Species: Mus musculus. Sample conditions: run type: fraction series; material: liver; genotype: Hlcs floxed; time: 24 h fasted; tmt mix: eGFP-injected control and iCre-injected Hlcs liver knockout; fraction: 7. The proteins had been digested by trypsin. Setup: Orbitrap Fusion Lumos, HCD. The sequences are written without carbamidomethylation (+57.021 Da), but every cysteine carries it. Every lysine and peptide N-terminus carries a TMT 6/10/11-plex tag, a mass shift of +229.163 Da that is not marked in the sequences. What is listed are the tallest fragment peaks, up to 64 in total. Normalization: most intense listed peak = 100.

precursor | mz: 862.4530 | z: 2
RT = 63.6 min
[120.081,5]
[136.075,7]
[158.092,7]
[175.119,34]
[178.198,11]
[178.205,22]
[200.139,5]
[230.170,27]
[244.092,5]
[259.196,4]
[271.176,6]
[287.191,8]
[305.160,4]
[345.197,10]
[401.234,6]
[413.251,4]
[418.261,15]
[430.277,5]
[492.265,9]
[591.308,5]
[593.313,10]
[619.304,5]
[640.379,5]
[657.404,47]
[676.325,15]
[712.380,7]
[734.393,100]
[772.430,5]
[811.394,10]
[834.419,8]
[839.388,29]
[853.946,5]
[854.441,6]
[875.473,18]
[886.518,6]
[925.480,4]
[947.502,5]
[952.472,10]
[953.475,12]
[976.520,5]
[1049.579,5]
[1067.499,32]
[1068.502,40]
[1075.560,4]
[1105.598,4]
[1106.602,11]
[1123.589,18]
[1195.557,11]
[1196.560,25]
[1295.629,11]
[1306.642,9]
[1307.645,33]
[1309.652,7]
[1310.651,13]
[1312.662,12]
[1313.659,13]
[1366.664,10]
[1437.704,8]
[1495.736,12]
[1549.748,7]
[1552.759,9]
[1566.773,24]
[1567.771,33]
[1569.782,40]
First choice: GNW[Dioxidation]GYLDQVAALR
Estimated confidence: 90%
Other candidates: n/a
Modified residues: dioxidation on W3
Molecular formula: C74[13C]4H119N20[15N]O23
Theoretical neutral mass: 1722.8892 Da
Explained intensity: 39%
Backbone bonds with an ion: 10 of 12
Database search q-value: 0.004
Marked peaks:
[120.081,5] ?
[136.075,7] immonium Y
[158.092,7] y1-NH3
[175.119,34] y1
[178.198,11] ?
[178.205,22] ?
[200.139,5] ?
[230.170,27] intact tag
[244.092,5] ?
[259.196,4] a1
[271.176,6] y2-NH3
[287.191,8] b1
[305.160,4] ?
[345.197,10] ?
[401.234,6] b2
[413.251,4] y4-NH3
[418.261,15] ?
[430.277,5] y4
[492.265,9] ?
[591.308,5] a3
[593.313,10] ?
[619.304,5] b3
[640.379,5] y6-NH3
[657.404,47] y6
[676.325,15] b4
[712.380,7] ?
[734.393,100] ?
[772.430,5] y7
[811.394,10] a5
[834.419,8] ?
[839.388,29] b5
[853.946,5] ?
[854.441,6] ?
[875.473,18] ?
[886.518,6] ?
[925.480,4] ?
[947.502,5] ?
[952.472,10] b6
[953.475,12] b6 isotope
[976.520,5] ?
[1049.579,5] ?
[1067.499,32] b7
[1068.502,40] b7 isotope
[1075.560,4] ?
[1105.598,4] y10
[1106.602,11] ?
[1123.589,18] ?
[1195.557,11] b8
[1196.560,25] ?
[1295.629,11] ?
[1306.642,9] y11-NH3
[1307.645,33] ?
[1309.652,7] ?
[1310.651,13] ?
[1312.662,12] ?
[1313.659,13] ?
[1366.664,10] ?
[1437.704,8] y12
[1495.736,12] ?
[1549.748,7] ?
[1552.759,9] ?
[1566.773,24] ?
[1567.771,33] ?
[1569.782,40] ?